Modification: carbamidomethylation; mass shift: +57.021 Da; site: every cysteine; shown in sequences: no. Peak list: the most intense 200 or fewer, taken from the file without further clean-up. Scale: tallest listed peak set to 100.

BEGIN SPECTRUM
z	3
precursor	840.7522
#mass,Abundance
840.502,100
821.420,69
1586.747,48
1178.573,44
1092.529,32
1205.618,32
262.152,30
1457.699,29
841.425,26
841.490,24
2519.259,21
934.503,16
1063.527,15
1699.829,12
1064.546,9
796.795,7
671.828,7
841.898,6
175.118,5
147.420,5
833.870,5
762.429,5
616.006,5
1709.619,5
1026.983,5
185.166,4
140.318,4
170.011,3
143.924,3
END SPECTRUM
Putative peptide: RTYEVLNSELHDELPALYDSR (highly likely)
Chemical formula: C110H170N30O38 | Explained intensity: 61% | Bonds covered: 9 of 20 | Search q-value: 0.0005 | Measured neutral mass: 2519.235 Da | Order taken from the database: R1-L6, N7-E9, P15-D19
What each peak is: 821.420 y7; 1586.747 b13; 1178.573 y10; 1092.529 b9; 1205.618 b10; 262.152 y2; 1457.699 b12; 934.503 y8; 1063.527 y9; 1699.829 b14; 1064.546 a9; 671.828 b11(2+); 175.118 y1; 762.429 b6

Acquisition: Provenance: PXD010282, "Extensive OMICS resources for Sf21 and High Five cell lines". Species in the dataset: Spodoptera frugiperda and Trichoplusia ni. Proteins were subjected to digestion with trypsin. Fragments with a clear isotope pattern were recalculated as singly charged ions.